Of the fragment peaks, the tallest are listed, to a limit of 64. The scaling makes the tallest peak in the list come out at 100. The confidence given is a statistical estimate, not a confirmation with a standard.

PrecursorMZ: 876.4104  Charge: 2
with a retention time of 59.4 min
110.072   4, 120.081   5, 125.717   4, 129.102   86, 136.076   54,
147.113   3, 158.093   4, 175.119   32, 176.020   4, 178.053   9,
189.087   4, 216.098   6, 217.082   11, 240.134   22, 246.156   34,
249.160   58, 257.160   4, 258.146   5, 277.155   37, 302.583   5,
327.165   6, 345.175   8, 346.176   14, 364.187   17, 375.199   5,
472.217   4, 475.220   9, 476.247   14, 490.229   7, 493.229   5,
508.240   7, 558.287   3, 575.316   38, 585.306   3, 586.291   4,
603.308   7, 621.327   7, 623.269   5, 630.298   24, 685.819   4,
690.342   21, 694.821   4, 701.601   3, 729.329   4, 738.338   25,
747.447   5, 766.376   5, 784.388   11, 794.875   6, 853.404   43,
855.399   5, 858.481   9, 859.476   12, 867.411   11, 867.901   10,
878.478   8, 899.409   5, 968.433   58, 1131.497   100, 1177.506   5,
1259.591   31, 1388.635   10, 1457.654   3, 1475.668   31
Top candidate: YLSEKYDYDVTEAR (firm, 99%)
Theoretical neutral mass: 1750.8050 Da
Precursor error: +0.7 ppm
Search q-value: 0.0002
Protein's organism: Tenebrio molitor
Measured neutral mass: 1750.806 Da
Residues whose order the peaks leave open: none
Peaks accounted for: y9 1131.497; y8 968.433; a2 249.160; imm. Y 136.076; y7 853.404; y5 575.316; b2 277.155; y2 246.156; y1 175.119; y10 1259.591; y12 1475.668; y12²⁺ 738.338; y10²⁺ 630.298; int. EK-H2O 240.134; y6 690.342; b3 364.187; b3-H2O 346.176; y4 476.247; b6 784.388; precursor-H2O²⁺ 867.411; int. SE 217.082; y11 1388.635; precursor-NH3²⁺ 867.901; b4-H2O 475.220; int. SEK 345.175; b5 621.327; int. SEKY 508.240; y13²⁺ 794.875; int. SEK-H2O 327.165; b6-H2O 766.376; b7 899.409; b9 1177.506; b4 493.229; y3 375.199; int. EK 258.146; y11²⁺ 694.821; int. SE-CO 189.087; y11-H2O²⁺ 685.819; y1-NH3 158.093; y12-H2O²⁺ 729.329; y5-NH3 558.287; y12-H2O 1457.654

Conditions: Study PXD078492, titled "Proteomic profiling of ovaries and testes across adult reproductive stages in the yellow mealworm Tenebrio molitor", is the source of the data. This sample is of Tenebrio molitor origin. Experimental condition: material: ovary; time: 1 days post-eclosion. Enzymatic digestion was performed using trypsin. Fragmentation was carried out by HCD, with Q Exactive HF as the instrument.